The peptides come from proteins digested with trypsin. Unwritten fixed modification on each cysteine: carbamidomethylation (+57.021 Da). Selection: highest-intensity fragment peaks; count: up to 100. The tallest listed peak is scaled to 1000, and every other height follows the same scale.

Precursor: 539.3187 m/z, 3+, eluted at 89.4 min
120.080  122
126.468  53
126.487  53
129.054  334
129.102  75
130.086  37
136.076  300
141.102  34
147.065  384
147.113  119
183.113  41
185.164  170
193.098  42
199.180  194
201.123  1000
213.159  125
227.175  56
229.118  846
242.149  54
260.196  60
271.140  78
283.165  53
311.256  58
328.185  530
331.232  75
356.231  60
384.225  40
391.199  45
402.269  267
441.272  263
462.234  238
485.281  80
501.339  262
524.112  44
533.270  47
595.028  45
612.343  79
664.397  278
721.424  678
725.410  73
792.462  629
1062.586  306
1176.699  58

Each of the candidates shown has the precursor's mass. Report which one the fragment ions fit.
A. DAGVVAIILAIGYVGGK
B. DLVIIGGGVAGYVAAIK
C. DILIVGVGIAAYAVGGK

Candidate B.

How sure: 0.99
Assignments:
y1 147.113
y2 260.196
y3 331.232
y4 402.269
y5 501.339
y6 664.397
y7 721.424
y8 792.462
y12 1062.586
b2 229.118
b3 328.185
b4 441.272
b8 725.410
y1-H2O 129.102
y1-NH3 130.086
a2 201.123
LV-CO internal 185.164
II-CO internal 199.180
LV internal 213.159
II internal 227.175
VAA internal 242.149
GGGV internal 271.140
VAGY internal 391.199
Y immonium 136.076